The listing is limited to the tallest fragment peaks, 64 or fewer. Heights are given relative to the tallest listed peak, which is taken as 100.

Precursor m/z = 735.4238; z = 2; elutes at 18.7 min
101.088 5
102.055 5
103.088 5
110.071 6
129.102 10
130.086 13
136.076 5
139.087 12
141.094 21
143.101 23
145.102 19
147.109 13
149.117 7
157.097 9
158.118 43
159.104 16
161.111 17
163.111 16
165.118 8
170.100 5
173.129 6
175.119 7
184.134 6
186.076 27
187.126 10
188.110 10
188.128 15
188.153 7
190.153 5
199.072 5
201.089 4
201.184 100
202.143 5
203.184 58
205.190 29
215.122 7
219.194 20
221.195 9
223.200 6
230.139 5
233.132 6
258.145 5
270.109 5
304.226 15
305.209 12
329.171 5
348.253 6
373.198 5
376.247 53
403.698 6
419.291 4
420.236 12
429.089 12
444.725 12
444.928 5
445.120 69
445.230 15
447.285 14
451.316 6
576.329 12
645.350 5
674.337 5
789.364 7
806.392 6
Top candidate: (+304.21)-AAESIDQK(+304.21)
Chance of being right: 90%
Competing matches: none
PTMs: an iTRAQ 8-plex tag on the N-terminus and an iTRAQ 8-plex tag on K8
Error: -1.1 ppm
Matched intensity: 13%
Bonds covered: 4 of 7
Residues whose order the peaks leave open: S4-Q7
Matched peaks: 451.316 = y1 +K(+304.21), 376.247 = b1 +(+304.21)-A, 447.285 = b2 +A, 576.329 = b3 +E, 645.350 = b4-18, 348.253 = a1, 419.291 = a2, 102.055 = immonium E, 305.209 = cleaved tag

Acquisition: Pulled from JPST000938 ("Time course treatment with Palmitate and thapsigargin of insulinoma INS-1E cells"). Origin (species): Rattus rattus. Experimental condition: material: INS-1E insulinoma cells; strain: INS-1E. The sample was digested using trypsin. Instrument: LTQ Orbitrap Velos, HCD.